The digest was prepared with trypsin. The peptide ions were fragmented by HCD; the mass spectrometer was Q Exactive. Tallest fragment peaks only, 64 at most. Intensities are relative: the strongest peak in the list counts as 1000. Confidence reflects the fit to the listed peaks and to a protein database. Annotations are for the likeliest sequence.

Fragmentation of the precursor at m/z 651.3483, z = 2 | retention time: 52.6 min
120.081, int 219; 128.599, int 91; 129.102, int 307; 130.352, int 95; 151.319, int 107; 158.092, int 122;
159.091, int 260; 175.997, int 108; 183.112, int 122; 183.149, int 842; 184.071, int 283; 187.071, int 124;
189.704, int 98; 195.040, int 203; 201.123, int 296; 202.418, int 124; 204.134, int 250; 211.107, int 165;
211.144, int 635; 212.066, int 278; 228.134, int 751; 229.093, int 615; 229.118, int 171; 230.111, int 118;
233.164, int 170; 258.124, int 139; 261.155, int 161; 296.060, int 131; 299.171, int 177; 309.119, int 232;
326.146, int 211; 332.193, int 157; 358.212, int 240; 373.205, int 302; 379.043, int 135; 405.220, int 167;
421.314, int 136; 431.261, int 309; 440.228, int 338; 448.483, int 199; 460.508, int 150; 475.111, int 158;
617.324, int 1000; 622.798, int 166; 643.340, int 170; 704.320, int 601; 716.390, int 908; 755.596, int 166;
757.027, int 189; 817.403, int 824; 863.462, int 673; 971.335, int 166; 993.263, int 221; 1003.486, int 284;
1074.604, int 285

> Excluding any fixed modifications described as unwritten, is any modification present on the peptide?
No.

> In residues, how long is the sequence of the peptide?
A total of 13 residues.

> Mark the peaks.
[(120.081, "imm F"), (129.102, "y1-H2O"), (204.134, "y2"), (212.066, "b2-NH3"), (228.134, "AGV internal"), (229.093, "b2"), (309.119, "b3-NH3"), (326.146, "b3"), (358.212, "PLF internal"), (431.261, "y5"), (617.324, "y7"), (643.340, "PLFVGE internal"), (716.390, "y8"), (863.462, "y9")]

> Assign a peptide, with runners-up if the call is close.
- NNPLFVGEAGVGK, probability 99%

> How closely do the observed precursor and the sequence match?
The calculated m/z is 651.3461, so the error is +3.5 ppm.